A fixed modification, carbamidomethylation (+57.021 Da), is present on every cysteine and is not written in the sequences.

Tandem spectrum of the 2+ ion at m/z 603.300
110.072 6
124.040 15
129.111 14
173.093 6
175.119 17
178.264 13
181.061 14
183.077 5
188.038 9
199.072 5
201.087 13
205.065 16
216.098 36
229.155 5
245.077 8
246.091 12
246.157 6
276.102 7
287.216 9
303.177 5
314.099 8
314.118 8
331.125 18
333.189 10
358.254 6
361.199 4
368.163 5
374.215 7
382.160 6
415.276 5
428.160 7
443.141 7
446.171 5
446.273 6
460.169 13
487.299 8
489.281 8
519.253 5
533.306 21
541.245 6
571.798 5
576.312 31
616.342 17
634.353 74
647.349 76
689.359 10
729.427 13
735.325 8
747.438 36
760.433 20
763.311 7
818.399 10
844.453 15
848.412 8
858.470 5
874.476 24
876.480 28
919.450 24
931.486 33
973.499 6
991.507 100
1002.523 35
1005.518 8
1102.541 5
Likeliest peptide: EAMNIASSVQR
ID confidence: 99%
Modified residues: none
Molecular formula: C48H84N16O18S
Share of listed intensity explained: 24%
Precursor neutral mass: 1204.585 Da
Order taken from the database: E1-A2, S8-V9
Fragment ions:
y6: 647.35
y5: 576.31
y8: 874.48
y7: 760.43
y1: 175.12
b2: 201.09
y9: 1005.52
y4: 489.28
b3-18: 314.12
b4-18: 428.16
a2: 173.09
b5-18: 541.25
y2: 303.18
b2-18: 183.08
b4: 446.17
Likely co-fragmented peptide: SQDEITSLSAR, 2+, precursor 603.80. Ions: b2 216.10, y2 246.16, b3 331.13, y3 333.19, y4 446.27, b4 460.17, y5 533.31, y6 634.35, y7 747.44, y8 876.48, y9 991.51

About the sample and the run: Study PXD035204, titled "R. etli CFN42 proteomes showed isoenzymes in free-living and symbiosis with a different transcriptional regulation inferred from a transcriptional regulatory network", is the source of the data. This sample is of Rhizobium etli CFN 42 origin. Sample details: strain: CFN42; material: free-living cells; setting: free-living culture; time: 6 h growth; medium: minimal medium with ammonium chloride and succinate. Protein digestion was performed with trypsin. The instrument was LTQ, and the fragmentation method was HCD.